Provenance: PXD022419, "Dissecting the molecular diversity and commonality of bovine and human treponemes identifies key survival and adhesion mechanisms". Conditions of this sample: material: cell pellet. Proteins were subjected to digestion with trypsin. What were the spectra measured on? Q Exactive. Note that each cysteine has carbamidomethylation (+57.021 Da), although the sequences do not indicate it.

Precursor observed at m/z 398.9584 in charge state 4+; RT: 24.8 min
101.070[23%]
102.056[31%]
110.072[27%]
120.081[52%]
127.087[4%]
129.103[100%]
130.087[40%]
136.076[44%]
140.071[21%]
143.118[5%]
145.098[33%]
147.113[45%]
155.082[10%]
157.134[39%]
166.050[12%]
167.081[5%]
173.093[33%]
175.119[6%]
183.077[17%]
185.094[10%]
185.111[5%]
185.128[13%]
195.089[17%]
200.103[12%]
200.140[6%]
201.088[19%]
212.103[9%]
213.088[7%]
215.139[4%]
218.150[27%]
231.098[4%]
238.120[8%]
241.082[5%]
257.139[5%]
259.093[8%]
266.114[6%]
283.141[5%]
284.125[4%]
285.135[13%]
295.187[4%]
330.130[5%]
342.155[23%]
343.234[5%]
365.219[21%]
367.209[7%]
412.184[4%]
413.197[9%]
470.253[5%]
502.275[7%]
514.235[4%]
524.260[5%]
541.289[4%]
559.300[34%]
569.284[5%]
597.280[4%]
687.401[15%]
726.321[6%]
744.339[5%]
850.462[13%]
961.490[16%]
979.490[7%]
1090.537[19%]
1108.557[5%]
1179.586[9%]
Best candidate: LAQTAEEYKGHFAK
Confidence in the match: very strong
Modified residues: none; Chemical formula: C72H109N19O22; Calculated monoisotopic mass: 1591.7995 Da; Explained intensity: 84%; Bonds covered: 11 of 13
Explained peaks:
101.070[23%] immonium Q
102.056[31%] immonium E
110.072[27%] immonium H
120.081[52%] immonium F
127.087[4%] ?
129.103[100%] y1-H2O+
130.087[40%] y1-NH3+
136.076[44%] immonium Y
140.071[21%] ?
143.118[5%] ?
145.098[33%] internal TA-CO
147.113[45%] y1+
155.082[10%] internal TA-H2O
157.134[39%] a2+
166.050[12%] ?
167.081[5%] ?
173.093[33%] internal TA
175.119[6%] ?
183.077[17%] internal AE-H2O
185.094[10%] ?
185.111[5%] ?
185.128[13%] b2+
195.089[17%] internal GH
200.103[12%] internal AQ
200.140[6%] y2-H2O+
201.088[19%] internal AE
212.103[9%] ?
213.088[7%] ?
215.139[4%] ?
218.150[27%] y2+
231.098[4%] internal EE-CO
238.120[8%] ?
241.082[5%] internal EE-H2O
257.139[5%] internal HF-CO
259.093[8%] internal EE
266.114[6%] ?
283.141[5%] ?
284.125[4%] ?
285.135[13%] internal HF
295.187[4%] ?
330.130[5%] internal AEE
342.155[23%] internal GHF
343.234[5%] ?
365.219[21%] y3+
367.209[7%] ?
412.184[4%] ?
413.197[9%] internal GHFA
470.253[5%] internal KGHF
502.275[7%] y4+
514.235[4%] ?
524.260[5%] ?
541.289[4%] ?
559.300[34%] y5+
569.284[5%] ?
597.280[4%] b6-NH3+
687.401[15%] y6+
726.321[6%] b7-NH3+
744.339[5%] ?
850.462[13%] y7+
961.490[16%] y8-H2O+
979.490[7%] y8+
1090.537[19%] y9-H2O+
1108.557[5%] y9+
1179.586[9%] y10+